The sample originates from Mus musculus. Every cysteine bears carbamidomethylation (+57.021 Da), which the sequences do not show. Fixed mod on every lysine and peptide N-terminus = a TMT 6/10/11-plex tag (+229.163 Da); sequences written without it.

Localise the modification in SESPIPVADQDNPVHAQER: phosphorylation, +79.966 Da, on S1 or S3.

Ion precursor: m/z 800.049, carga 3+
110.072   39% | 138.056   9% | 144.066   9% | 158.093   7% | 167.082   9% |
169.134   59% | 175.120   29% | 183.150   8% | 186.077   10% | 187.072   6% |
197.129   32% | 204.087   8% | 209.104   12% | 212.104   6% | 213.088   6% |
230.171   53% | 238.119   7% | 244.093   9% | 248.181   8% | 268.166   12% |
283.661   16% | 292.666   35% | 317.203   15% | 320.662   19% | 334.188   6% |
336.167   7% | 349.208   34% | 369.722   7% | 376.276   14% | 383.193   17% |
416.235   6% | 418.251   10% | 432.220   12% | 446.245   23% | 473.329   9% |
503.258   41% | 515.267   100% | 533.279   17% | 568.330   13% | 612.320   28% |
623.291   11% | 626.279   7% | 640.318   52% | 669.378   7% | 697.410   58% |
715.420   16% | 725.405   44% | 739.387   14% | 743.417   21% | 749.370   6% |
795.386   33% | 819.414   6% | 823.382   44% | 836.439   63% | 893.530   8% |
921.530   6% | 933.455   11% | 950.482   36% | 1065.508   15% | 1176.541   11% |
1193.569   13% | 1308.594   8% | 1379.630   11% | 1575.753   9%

The site of modification is S3; the peptide is SES(ph)PIPVADQDNPVHAQER. The evidence from b1 at 317.203 and b2 at 446.245 fits S3 and not S1.

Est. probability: 99%
Identified fragments: 175.120 (y1 +R), 432.220 (y3 +QE), 503.258 (y4 +A), 640.318 (y5 +H), 320.662 (y5(2+)), 739.387 (y6 +V), 836.439 (y7 +P), 950.482 (y8 +N), 1065.508 (y9 +D), 1193.569 (y10 +Q), 1308.594 (y11 +D), 1379.630 (y12 +A), 1575.753 (y14 +PV), 317.203 (b1 +S), 446.245 (b2 +E), 823.382 (b5 +S(ph)PI), 158.093 (y1-17), 623.291 (y5-17), 819.414 (y7-17), 933.455 (y8-17), 1176.541 (y10-17), 515.267 (b3-98), 612.320 (b4-98), 725.405 (b5-98), 921.530 (b7-98), 418.251 (a2), 795.386 (a5), 169.134 (PV-28 internal), 187.072 (AD internal), 197.129 (PV internal), 209.104 (HA internal), 212.104 (NP internal), 244.093 (DQ internal), 268.166 (PVA internal), 334.188 (PVH internal), 383.193 (PVAD internal), 533.279 (PVHAQ internal), 626.279 (PVADQD internal), 110.072 (immonium H), 230.171 (intact tag)